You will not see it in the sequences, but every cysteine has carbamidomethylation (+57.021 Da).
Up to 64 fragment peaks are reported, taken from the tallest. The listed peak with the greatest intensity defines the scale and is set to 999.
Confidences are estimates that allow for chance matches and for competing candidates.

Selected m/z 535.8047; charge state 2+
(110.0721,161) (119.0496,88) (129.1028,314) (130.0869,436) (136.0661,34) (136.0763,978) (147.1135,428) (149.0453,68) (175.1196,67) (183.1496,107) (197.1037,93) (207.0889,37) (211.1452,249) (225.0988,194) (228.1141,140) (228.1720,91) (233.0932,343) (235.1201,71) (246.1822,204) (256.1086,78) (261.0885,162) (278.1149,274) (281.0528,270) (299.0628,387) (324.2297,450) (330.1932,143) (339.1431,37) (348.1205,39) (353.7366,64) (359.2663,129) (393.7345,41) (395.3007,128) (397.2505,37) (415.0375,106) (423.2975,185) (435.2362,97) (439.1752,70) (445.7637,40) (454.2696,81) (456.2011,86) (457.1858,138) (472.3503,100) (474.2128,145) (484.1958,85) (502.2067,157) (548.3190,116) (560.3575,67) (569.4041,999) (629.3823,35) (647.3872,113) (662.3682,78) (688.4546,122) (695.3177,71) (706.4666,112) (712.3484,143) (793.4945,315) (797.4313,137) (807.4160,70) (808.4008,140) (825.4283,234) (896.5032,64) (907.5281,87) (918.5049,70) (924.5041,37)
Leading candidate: YNSHPLLVK
Probability correct: 0.99
Chemical formula: C50H79N13O13 | Mass error: +2.6 ppm | Share of listed intensity explained: 74% | Cleavages seen: 8 of 8 | Source protein: THO complex subunit 2 (THOC2, Q8NI27) | Organism: Homo sapiens | Observed mass: 1069.595 Da | Order not shown by the fragments: none
What each peak is: 110.0721 = H immonium; 129.1028 = y1-H2O; 130.0869 = y1-NH3; 136.0763 = Y immonium; 147.1135 = y1; 183.1496 = PL-CO internal; 197.1037 = SH-CO internal; 207.0889 = SH-H2O internal; 211.1452 = PL internal; 225.0988 = SH internal; 228.1720 = y2-H2O; 235.1201 = HP internal; 246.1822 = y2; 261.0885 = b2-NH3; 278.1149 = b2; 324.2297 = PLL internal; 339.1431 = NSH internal; 348.1205 = b3-NH3; 353.7366 = y6^2; 359.2663 = y3; 397.2505 = y7^2; 423.2975 = PLLV internal; 435.2362 = SHPL internal; 445.7637 = y8-NH3^2; 454.2696 = y8^2; 472.3503 = y4; 474.2128 = a4; 484.1958 = b4-H2O; 502.2067 = b4; 569.4041 = y5; 695.3177 = b6-NH3; 706.4666 = y6; 712.3484 = b6; 793.4945 = y7; 797.4313 = a7; 807.4160 = b7-H2O; 808.4008 = b7-NH3; 825.4283 = b7; 896.5032 = a8; 907.5281 = y8; 924.5041 = b8

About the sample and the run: Sample source (organism): Homo sapiens. Ions fragmented via HCD.